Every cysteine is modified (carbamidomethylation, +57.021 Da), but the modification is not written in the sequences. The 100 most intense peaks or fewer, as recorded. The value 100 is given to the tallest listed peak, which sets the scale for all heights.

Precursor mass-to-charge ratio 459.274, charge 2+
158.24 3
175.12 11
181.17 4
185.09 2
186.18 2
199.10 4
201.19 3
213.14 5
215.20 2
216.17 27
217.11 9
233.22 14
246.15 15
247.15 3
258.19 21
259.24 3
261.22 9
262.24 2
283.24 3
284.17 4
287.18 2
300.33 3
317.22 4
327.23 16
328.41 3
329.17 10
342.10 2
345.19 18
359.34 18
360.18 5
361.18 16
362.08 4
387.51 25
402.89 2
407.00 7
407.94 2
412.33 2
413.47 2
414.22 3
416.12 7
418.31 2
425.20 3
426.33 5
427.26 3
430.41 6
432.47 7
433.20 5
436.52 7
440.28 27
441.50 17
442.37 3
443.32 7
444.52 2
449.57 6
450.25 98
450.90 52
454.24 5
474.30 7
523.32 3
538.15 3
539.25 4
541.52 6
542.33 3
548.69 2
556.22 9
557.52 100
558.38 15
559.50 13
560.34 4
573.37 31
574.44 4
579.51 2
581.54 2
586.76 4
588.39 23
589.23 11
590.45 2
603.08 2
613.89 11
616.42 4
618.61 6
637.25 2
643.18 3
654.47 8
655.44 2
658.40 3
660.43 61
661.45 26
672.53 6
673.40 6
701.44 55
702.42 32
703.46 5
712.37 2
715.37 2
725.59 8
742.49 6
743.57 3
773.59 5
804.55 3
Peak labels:
175.12	y1 +R
246.15	y2 +A
359.34	y3 +L
573.37	y5 +LT
660.43	y6 +S
773.59	y7 +L
387.51	y7++
258.19	b3 +SGL
345.19	b4 +S
443.32	y4-NH3
327.23	b4-H2O
440.28	b5-H2O
654.47	b7-H2O
450.25	p-H2O++
360.18	y3 M+1
574.44	y5 M+1
655.44	b7-H2O M+1
661.45	y6 M+1
Peptide candidates:
1) SGLSLTLAR (0.99)
Modifications: none; Formula: C39H72N12O13; Theoretical neutral mass: 916.5342 Da; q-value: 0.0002; Precursor neutral mass: 916.533 Da; Stretches of unproven order: S1-G2, L5-T6

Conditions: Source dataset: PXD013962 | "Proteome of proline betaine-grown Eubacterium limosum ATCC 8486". The sample under study is from Eubacterium limosum. Experimental condition: strain: ATCC 8486; material: cells; medium: defined medium with 50 mM proline betaine; treatment: growth substrate proline betaine. The digestion used trypsin. Instrument used: Orbitrap Fusion. Expect fragment mass errors of up to 0.5 m/z.